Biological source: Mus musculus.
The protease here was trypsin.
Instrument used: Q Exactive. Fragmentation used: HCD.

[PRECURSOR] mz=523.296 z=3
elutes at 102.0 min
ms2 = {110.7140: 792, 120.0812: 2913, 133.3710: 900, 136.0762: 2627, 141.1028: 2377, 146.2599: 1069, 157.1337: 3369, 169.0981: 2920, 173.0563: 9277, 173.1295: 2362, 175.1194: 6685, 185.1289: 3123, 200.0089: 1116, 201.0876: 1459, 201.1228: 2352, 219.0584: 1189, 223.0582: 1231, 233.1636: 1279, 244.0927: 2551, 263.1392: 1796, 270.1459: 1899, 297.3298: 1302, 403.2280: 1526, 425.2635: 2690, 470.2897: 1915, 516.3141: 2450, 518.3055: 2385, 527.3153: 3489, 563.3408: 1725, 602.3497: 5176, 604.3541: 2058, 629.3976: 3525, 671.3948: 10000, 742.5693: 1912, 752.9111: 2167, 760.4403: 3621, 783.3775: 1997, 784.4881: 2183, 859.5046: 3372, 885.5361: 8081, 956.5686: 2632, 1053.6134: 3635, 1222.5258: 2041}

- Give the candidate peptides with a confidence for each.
  #1 DGASLAPATLFVHIR [99%]

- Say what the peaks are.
  120.0812 [F immonium], 141.1028 [int(AP-CO)], 157.1337 [int(LA-CO)], 169.0981 [int(AP)], 173.0563 [b2], 173.1295 [int(SL-CO)], 175.1194 [y1], 185.1289 [int(LA)], 201.1228 [int(SL)], 244.0927 [b3], 270.1459 [int(PAT)], 425.2635 [y3], 518.3055 [y9-H2O++], 527.3153 [y9++], 671.3948 [y5], 784.4881 [y6], 885.5361 [y7], 956.5686 [y8], 1053.6134 [y9]

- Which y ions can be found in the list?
  y1, y3, y5, y6, y7, y8 and y9.

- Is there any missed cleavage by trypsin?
  Zero.

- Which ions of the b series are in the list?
  b2 and b3.